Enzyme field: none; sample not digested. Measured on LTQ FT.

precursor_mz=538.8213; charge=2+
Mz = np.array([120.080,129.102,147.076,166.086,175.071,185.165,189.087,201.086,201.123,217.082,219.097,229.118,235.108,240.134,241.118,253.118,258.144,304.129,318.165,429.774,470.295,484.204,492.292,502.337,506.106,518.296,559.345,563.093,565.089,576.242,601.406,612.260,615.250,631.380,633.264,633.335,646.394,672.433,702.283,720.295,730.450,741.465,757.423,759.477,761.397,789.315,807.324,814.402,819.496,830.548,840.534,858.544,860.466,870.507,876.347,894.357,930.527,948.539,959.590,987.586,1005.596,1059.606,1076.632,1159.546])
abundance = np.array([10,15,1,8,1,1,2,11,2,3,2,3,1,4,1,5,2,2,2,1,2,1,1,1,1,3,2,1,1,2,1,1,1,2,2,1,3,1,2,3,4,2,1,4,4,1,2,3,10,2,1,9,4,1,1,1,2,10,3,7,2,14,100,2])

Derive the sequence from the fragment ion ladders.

Precursor m/z 538.8213, charge 2+, neutral mass 1075.628 Da.

Stepping through the y ions from the C-terminus, beginning from water plus a proton (19.018):
y2 219.097: +200.079 = possibly A + E, or C + P (order not shown)
y3 318.165: +99.068 = V
y5 559.345: +241.180 = possibly K + L/I (order not shown)
y6 672.433: +113.088 = L/I
y7 819.496: +147.063 = F
y8 948.539: +129.043 = E
Mass difference, last y ion to MH+: 128.10 = K

Reading from the N-terminal end, the b series starts at a proton (1.007):
b2 258.144: +257.137 = possibly E + K, or R + T (order not shown)
b4 518.296: +260.152 = possibly F + L/I (order not shown)
b5 646.394: +128.098 = K
b6 759.477: +113.083 = L/I
b7 858.544: +99.067 = V
b8 987.586: +129.042 = E
From the final b ion to the whole peptide (MH+ minus water): 71.04 = A

Peptide: KEFIKIVEA | calculated mass: 1075.628 Da. Telling L from I takes more than these masses.

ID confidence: confident
Assignments: 120.08 -> imm(F) | 201.09 -> y2-H2O | 219.10 -> y2 | 240.13 -> b2-H2O | 241.12 -> b2-NH3 | 258.14 -> b2 | 318.17 -> y3 | 429.77 -> b7 2+ | 470.30 -> int. KIVE | 502.34 -> int. FIKI | 518.30 -> b4 | 559.35 -> y5 | 646.39 -> b5 | 672.43 -> y6 | 741.47 -> b6-H2O | 759.48 -> b6 | 819.50 -> y7 | 830.55 -> a7 | 840.53 -> b7-H2O | 858.54 -> b7 | 930.53 -> y8-H2O | 948.54 -> y8 | 959.59 -> a8 | 987.59 -> b8 | 1076.63 -> precursor